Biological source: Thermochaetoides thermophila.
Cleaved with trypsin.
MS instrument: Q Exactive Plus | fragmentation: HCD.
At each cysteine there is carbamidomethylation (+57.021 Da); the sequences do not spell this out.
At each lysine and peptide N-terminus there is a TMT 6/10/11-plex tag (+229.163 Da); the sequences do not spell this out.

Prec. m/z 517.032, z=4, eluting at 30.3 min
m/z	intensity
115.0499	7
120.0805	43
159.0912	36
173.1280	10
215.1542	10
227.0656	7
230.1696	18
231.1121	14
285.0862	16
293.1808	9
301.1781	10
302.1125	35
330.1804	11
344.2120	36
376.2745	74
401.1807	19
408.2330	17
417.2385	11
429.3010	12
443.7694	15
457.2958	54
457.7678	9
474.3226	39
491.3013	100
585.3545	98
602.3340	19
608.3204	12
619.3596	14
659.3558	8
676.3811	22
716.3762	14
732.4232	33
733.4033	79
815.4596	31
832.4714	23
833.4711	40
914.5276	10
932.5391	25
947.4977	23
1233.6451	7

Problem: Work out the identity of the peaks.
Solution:
m/z 376.2745: y1
m/z 491.3013: y2
m/z 619.3596: y3
m/z 676.3811: y4
m/z 733.4033: y5
m/z 832.4714: y6
m/z 947.4977: y7
m/z 344.2120: b1
m/z 457.2958: b2
m/z 585.3545: b3
m/z 732.4232: b4
m/z 833.4711: b5
m/z 932.5391: b6
m/z 1233.6451: b8
m/z 602.3340: y3-NH3
m/z 301.1781: y3-H2O++
m/z 659.3558: y4-NH3
m/z 330.1804: y4-NH3++
m/z 716.3762: y5-NH3
m/z 815.4596: b5-H2O
m/z 914.5276: b6-H2O
m/z 429.3010: a2
m/z 115.0499: int. GG
m/z 302.1125: int. WD
m/z 401.1807: int. VWD
m/z 120.0805: imm F
m/z 159.0912: imm W
m/z 230.1696: intact tag

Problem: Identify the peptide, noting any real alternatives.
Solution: NIQFTVWDVGGQDK 0.99